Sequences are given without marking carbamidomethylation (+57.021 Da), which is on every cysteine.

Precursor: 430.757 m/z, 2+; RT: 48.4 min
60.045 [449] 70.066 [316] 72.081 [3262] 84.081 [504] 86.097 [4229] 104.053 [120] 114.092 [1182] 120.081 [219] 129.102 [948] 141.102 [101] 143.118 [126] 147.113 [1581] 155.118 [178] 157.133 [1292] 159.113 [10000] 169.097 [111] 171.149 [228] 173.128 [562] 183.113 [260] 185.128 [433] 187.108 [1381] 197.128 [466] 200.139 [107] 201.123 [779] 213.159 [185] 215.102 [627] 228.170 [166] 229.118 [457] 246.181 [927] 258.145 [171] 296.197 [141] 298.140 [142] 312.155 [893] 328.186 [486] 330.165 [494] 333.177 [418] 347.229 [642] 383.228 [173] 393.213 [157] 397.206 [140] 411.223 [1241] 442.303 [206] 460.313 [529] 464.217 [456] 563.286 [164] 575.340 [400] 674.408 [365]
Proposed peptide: SVVDLTVK
Chance of being right: 99%
Could also be: none
Modifications: none; Monoisotopic mass: 859.5015 Da; Explained intensity: 79%; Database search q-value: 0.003; Order not shown by the fragments: S1-V2
Assigned peaks: a1 (60.045), immonium V (72.081), immonium K-NH3 (84.081), immonium L/I (86.097), y1-H2O (129.102), y1 (147.113), a2 (159.113), b2-H2O (169.097), internal TV-CO (173.128), internal TV-H2O (183.113), b2 (187.108), internal TV (201.123), internal VD (215.102), y2-H2O (228.170), internal DL (229.118), y2 (246.181), internal DLT-H2O (312.155), internal VDL (328.186), internal DLT (330.165), y3 (347.229), y4-H2O (442.303), y4 (460.313), y5 (575.340), y6 (674.408)

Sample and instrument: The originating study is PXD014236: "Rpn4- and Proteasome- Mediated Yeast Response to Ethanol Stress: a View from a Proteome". The sample was taken from Saccharomyces cerevisiae. Cells lysed by sonication in ProteaseMAX, reduced, alkylated, trypsin digested, desalted on Oasis HLB. Nano LC C18 (120 min gradient) on Q Exactive HF, DDA top 15. Sample details: medium: YPD. Proteolysis was carried out with trypsin. For these measurements the instrument was Q Exactive HF.